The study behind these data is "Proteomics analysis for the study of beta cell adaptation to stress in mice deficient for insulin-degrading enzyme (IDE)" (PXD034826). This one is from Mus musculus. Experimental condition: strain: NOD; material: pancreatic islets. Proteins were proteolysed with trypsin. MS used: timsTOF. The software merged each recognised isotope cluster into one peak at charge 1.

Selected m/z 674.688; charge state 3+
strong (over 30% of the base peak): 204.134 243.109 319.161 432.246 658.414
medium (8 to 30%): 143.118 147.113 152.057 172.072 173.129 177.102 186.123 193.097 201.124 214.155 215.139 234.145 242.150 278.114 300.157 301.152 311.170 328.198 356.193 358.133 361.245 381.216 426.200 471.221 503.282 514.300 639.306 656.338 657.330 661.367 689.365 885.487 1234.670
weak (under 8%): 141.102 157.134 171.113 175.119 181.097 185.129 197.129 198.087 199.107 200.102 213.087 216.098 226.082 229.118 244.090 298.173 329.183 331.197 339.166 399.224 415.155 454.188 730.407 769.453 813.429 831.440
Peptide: (+57.02)-KSQIFSTASDNQPTVTIK, 20%; alternatively K(+57.02)SQIFSTASDNQPTVTIK, 20%; alternatively anything else, 60%
Same sequence; the site is what is uncertain.
Observed mass: 2021.042 Da
Fragment assignments for the first candidate:
m/z 147.113: y1+
m/z 186.123: b1+
m/z 361.245: y3+
m/z 514.300: b4+
m/z 658.414: y6+
m/z 661.367: b5+
m/z 831.440: b7-H2O+